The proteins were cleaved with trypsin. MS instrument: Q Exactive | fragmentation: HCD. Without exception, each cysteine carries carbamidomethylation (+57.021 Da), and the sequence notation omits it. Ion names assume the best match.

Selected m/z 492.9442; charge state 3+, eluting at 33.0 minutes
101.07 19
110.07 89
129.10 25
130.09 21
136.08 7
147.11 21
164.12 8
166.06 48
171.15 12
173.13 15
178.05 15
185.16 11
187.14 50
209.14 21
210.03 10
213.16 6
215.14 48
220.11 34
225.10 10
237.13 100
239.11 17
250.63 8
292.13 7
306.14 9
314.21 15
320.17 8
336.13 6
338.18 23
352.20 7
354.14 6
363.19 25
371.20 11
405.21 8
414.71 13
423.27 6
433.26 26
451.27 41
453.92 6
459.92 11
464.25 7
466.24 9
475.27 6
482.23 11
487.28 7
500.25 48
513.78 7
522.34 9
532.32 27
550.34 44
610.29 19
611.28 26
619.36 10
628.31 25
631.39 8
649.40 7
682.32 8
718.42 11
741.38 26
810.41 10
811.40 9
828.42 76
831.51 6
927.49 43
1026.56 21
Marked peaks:
y1+ +K	147.11
y3+ +SE	363.19
y4+ +H	500.25
y4++	250.63
y5+ +Q	628.31
y6+ +L	741.38
y6++	371.20
y7+ +S	828.42
y7++	414.71
y8+ +V	927.49
y8++	464.25
y9+ +V	1026.56
y9++	513.78
y12+++ +HTL	459.92
b2+ +VH	237.13
b3+ +T	338.18
b4+ +L	451.27
b5+ +V	550.34
b6+ +V	649.40
y1-H2O+	129.10
y1-NH3+	130.09
y4-H2O+	482.23
y5-H2O+	610.29
y5-NH3+	611.28
y5-NH3++	306.14
y7-H2O+	810.41
y7-NH3+	811.40
b3-H2O+	320.17
b4-H2O+	433.26
b5-H2O+	532.32
b6-H2O+	631.39
b7-H2O+	718.42
b8-H2O+	831.51
a2+	209.14
a4+	423.27
a5+	522.34
LV-CO internal	185.16
TL-CO internal	187.14
LV internal	213.16
TL internal	215.14
HS internal	225.10
HT internal	239.11
TLV internal	314.21
HTL internal	352.20
HSE internal	354.14
SLQH internal	466.24
imm(Q)	101.07
imm(H)	110.07
Sequence: VHTLVVSLQHSEK
Reliability: 99%
Runners-up: none close
Modifications: none; Formula: C65H109N19O20; Error: +0.8 ppm; Explained intensity: 84%; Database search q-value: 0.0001